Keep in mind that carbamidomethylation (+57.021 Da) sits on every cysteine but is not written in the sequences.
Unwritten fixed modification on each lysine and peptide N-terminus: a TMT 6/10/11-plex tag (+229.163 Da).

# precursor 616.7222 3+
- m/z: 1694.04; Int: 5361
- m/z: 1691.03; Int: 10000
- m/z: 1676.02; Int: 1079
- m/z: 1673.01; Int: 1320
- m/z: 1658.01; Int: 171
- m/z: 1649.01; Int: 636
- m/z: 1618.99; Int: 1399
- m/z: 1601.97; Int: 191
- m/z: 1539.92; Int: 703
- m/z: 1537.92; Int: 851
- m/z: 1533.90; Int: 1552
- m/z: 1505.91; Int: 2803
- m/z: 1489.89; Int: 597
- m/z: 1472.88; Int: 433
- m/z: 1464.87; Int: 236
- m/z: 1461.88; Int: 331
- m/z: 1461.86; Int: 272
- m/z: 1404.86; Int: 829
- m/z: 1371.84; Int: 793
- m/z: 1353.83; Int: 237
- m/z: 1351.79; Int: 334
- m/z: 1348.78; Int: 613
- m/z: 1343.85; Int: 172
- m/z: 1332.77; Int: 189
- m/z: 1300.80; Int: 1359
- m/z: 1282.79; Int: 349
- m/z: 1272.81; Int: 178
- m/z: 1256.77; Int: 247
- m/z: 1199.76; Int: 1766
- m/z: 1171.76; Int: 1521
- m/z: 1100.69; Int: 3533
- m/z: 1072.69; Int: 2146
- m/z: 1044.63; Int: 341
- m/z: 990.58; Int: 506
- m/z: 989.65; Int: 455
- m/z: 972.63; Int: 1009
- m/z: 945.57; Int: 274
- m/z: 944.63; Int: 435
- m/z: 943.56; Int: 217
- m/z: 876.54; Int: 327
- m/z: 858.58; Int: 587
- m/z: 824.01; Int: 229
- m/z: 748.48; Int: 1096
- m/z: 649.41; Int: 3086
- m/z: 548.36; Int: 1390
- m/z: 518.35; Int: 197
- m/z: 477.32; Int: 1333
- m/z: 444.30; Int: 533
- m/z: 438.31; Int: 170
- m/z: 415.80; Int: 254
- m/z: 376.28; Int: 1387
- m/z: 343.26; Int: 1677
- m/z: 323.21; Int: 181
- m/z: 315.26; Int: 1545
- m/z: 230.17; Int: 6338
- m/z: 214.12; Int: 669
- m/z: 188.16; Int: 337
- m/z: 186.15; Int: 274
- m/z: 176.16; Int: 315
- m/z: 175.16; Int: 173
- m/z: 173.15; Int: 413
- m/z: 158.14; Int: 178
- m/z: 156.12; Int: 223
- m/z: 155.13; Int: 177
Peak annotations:
ion	m/z
y1	376.28
y2	477.32
y3	548.36
y4	649.41
y5	748.48
y6	876.54
y7	990.58
y9	1404.86
y10	1505.91
b1	343.26
b2	444.30
b4	858.58
b5	972.63
b6	1100.69
b7	1199.76
b8	1300.80
b9	1371.84
b10	1472.88
b8-H2O	1282.79
b9-H2O	1353.83
a1	315.26
a5	944.63
a6	1072.69
a7	1171.76
a8	1272.81
a9	1343.85
whole tag	230.17
Assignment: ITGKNQVTATK (secure)
Theoretical neutral mass: 1847.1449 Da | Precursor mass error: -0.1 ppm | Intensity explained: 55% | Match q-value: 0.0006 | Protein: Dihydrolipoyl dehydrogenase, mitochondrial (DLD, P09622) | Taxon: Homo sapiens

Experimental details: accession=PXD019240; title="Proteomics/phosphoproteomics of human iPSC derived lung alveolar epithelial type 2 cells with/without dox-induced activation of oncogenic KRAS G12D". Organism of origin: Homo sapiens. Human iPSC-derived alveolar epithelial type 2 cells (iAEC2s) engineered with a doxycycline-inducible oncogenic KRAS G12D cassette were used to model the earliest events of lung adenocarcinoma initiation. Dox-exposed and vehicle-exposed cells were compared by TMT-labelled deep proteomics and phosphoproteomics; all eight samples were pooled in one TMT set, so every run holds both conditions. Experimental condition: strain: iPSC line with NKX2-1 GFP and SFTPC tdTomato reporters; material: iPSC-derived alveolar epithelial type 2 cells; genotype: doxycycline-inducible KRAS G12D in AAVS1; extract: whole proteome; tmt mix: doxycycline vs vehicle. The protease used was trypsin. Acquired on Q Exactive HF-X. Fragment peaks have been charge-reduced to 1+ wherever their charge could be determined.